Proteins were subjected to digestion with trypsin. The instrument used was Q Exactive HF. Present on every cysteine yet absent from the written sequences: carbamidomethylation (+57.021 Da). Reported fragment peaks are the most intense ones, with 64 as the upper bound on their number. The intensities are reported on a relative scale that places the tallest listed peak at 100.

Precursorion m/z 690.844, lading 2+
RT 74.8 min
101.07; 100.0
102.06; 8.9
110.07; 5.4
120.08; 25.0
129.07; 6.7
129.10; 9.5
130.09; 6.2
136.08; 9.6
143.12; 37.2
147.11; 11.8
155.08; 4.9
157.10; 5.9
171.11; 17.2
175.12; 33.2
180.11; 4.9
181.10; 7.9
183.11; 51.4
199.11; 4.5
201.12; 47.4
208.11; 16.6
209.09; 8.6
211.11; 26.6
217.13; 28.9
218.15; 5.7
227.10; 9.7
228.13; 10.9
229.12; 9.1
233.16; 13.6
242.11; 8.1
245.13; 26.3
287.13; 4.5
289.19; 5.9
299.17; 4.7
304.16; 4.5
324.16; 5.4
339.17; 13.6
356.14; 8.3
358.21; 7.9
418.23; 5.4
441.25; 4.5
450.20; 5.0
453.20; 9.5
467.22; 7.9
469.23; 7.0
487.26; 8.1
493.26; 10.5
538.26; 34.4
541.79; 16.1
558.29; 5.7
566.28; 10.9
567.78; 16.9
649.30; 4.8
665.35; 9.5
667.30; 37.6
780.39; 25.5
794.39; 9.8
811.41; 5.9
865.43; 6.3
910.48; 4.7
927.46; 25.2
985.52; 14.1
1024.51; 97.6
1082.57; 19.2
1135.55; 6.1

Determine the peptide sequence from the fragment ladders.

The precursor's neutral mass is 1379.673 Da, given m/z 690.844 and charge 2+.

Starting from water plus a proton (19.018), the y series reads from the C-terminus:
y1 175.12: +156.10 = R
y2 304.16: +129.04 = E
y3 467.22: +163.06 = Y
y4 538.26: +71.04 = A
y5 667.30: +129.04 = E
y6 780.39: +113.09 = L/I
y7 927.46: +147.07 = F
y8 1024.51: +97.05 = P
Whole peptide (MH+) minus the last y ion: 356.17 = residues left unassigned

Sequence with mass gaps: <gap 356.17>PFLEAYER. I and L are not distinguished.

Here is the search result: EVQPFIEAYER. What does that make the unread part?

The gap of 356.17 is EVQ, calculated 356.170.
Total: 1379.672 Da calculated, 1379.673 Da from the precursor.

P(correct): 99%
Marked peaks: 175.12 (y1 +R); 304.16 (y2 +E); 467.22 (y3 +Y); 538.26 (y4 +A); 667.30 (y5 +E); 780.39 (y6 +I); 927.46 (y7 +F); 1024.51 (y8 +P); 229.12 (b2 +EV); 287.13 (y2-NH3); 450.20 (y3-NH3); 649.30 (y5-H2O); 1135.55 (y9-NH3); 567.78 (y9-H2O²⁺); 211.11 (b2-H2O); 339.17 (b3-H2O); 102.06 (a1); 201.12 (a2); 217.13 (int PF-CO); 228.13 (int VQ); 245.13 (int PF); 358.21 (int PFI); 487.26 (int PFIE); 558.29 (int PFIEA); 101.07 (Imm-Q); 120.08 (Imm-F); 136.08 (Imm-Y)
Likely co-fragmented peptide: GLQPPEELVEAAK, charge 2, m/z 690.87; its peaks: 147.11 (y1); 171.11 (b2); 218.15 (y2); 289.19 (y3); 299.17 (b3); 418.23 (y4); 985.52 (y9); 1082.57 (y10)